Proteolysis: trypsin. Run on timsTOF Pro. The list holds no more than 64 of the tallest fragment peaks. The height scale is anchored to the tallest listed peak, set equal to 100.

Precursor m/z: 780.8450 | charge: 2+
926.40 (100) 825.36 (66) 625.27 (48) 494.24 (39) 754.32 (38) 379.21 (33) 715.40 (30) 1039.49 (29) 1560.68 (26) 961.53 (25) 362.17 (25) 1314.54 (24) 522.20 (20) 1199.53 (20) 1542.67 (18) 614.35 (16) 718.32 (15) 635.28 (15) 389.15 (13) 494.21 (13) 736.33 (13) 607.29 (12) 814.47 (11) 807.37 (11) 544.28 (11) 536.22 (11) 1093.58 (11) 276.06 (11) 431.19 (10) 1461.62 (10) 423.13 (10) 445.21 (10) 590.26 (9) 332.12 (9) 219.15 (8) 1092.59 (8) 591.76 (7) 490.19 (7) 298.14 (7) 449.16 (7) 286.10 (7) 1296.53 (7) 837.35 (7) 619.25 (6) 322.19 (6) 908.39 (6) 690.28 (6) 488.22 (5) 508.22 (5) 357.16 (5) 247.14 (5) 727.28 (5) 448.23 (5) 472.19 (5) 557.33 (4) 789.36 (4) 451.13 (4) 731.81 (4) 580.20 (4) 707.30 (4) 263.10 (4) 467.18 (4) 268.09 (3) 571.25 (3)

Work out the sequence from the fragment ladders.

The precursor ion (m/z 780.8450, charge 2+) has a neutral mass of 1559.675 Da.

Reading from the C-terminal end, the y series starts at water plus a proton (19.018):
y2 322.19: +303.17 = maybe F + R; order not shown
y3 379.21: +57.02 = G
y4 494.24: +115.03 = a mass that would fit D
y5 625.27: +131.03 = M
y6 754.32: +129.05 = E
y7 825.36: +71.04 = A
y8 926.40: +101.04 = T
y9 1039.49: +113.09 = L/I
y10 1199.53: +160.04 = C(+57.02)
y11 1314.54: +115.01 = D
y12 1461.62: +147.08 = F
MH+ exceeds the last y ion by 99.06, corresponding to V

The b ions, taken from the N-terminus, build up from a proton (1.007):
b2 247.14: +246.13 = maybe F + V; order not shown
b3 362.17: +115.03 = D
b4 522.20: +160.03 = C(+57.02)
b5 635.28: +113.08 = L/I
b6 736.33: +101.05 = T
b7 807.37: +71.04 = A

What the steps support is VFDC[Carbamidomethyl]LTAEM<115.03>G<303.17>; they leave the rest open. Any L could be I.

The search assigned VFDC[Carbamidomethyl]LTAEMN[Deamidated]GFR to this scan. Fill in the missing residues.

The gap of 115.03 is N[Deamidated], calculated 115.027.
The gap of 303.17 is FR, calculated 303.170.
Whole peptide: calculated 1559.675 Da, measured 1559.675.

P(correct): 0.99
Annotated peaks: 219.15 [a2]; 247.14 [b2]; 263.10 [int(FD)]; 276.06 [int(DC[Carbamidomethyl])]; 322.19 [y2]; 362.17 [b3]; 379.21 [y3]; 389.15 [int(DC[Carbamidomethyl]L)]; 423.13 [int(FDC[Carbamidomethyl])]; 490.19 [int(DC[Carbamidomethyl]LT)]; 494.21 [a4]; 494.24 [y4]; 522.20 [b4]; 536.22 [int(FDC[Carbamidomethyl]L)]; 607.29 [a5]; 625.27 [y5]; 635.28 [b5]; 718.32 [b6-H2O]; 736.33 [b6]; 754.32 [y6]; 789.36 [b7-H2O]; 807.37 [b7]; 825.36 [y7]; 908.39 [y8-H2O]; 926.40 [y8]; 1039.49 [y9]; 1199.53 [y10]; 1296.53 [y11-H2O]; 1314.54 [y11]; 1461.62 [y12]; 1560.68 [p]